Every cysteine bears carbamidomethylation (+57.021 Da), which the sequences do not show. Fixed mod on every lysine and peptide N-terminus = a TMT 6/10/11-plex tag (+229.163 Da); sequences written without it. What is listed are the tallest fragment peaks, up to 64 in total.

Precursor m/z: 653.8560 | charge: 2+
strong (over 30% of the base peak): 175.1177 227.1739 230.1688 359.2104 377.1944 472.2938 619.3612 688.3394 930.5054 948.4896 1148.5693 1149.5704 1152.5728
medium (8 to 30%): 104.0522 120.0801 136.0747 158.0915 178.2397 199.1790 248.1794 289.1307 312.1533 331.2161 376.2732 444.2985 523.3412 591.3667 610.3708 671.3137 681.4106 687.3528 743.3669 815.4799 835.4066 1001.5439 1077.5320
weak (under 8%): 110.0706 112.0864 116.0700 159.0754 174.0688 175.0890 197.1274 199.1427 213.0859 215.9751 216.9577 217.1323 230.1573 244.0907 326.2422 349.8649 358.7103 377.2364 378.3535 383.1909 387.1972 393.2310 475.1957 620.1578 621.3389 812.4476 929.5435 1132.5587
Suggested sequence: ELFPVDAMR
Confidence: confident
Next best: none close
Formula: C56[13C]4H96N13[15N]O16S | Theoretical neutral mass: 1305.6954 Da | Precursor error: +1.6 ppm | Share of listed intensity explained: 61% | Bond coverage: 7 of 8 | Protein's organism: Felis catus | Measured neutral mass: 1305.697 Da
Peak assignments: M immonium 104.0522, R-NH3 immonium 112.0864, F immonium 120.0801, y1-NH3 158.0915, y1 175.1177, internal PV 197.1274, intact tag 230.1688, y2-NH3 289.1307, internal PVD 312.1533, a1 331.2161, b1 359.2104, y3 377.1944, internal PVDA 383.1909, a2 444.2985, b2 472.2938, y4-NH3 475.1957, a3 591.3667, b3 619.3612, y6-NH3 671.3137, y6 688.3394, b5 815.4799, y7 835.4066, b6 930.5054, y8 948.4896, b7 1001.5439

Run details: The analysed material came from Felis catus. Conditions of this sample: material: kidney cortex. The sample was digested using trypsin. Instrument | Orbitrap Fusion Lumos.